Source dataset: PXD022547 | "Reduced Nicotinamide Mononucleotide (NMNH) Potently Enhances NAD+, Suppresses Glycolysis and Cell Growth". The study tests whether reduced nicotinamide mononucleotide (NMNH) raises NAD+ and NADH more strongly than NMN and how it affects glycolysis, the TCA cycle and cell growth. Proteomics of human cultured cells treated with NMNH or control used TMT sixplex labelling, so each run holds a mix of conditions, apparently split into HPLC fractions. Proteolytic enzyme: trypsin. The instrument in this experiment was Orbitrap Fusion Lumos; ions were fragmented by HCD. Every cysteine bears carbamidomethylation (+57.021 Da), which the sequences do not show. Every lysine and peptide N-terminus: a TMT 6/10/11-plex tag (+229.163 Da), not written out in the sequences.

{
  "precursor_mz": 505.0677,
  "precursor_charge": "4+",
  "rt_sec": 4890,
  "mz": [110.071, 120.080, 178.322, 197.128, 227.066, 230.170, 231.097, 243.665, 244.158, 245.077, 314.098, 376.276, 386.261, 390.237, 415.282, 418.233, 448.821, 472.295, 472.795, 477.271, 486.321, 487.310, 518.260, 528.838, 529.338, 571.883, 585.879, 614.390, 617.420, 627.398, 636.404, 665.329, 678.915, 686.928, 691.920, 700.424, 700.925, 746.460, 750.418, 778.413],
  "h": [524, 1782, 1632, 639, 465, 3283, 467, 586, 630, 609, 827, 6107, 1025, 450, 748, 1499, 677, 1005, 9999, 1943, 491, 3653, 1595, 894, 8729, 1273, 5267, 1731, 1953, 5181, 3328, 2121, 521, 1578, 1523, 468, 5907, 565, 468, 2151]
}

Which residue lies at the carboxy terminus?
K, that is, lysine.

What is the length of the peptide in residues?
Its length is 11 residues.

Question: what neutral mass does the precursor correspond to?
That works out to 2016.242 Da: (m/z − 1.00728) × 4.

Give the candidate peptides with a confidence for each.
ELKDLLTELQK (high)

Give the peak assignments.
376.276 (y1+ +K) | 617.420 (y3+ +LQ) | 746.460 (y4+ +E) | 472.295 (b2+ +EL) | 415.282 (b3++ +K) | 472.795 (b4++ +D) | 529.338 (b5++ +L) | 585.879 (b6++ +L) | 636.404 (b7++ +T) | 700.925 (b8++ +E) | 486.321 (y2-H2O+) | 487.310 (y2-NH3+) | 244.158 (y2-NH3++) | 627.398 (b7-H2O++) | 691.920 (b8-H2O++) | 231.097 (internal TE) | 230.170 (tag ion)

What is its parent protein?
Kinectin (KTN1, Q86UP2), residues 1229 to 1239.

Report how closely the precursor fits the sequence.
Compared with the calculated m/z (505.0683), the error amounts to -1.1 ppm.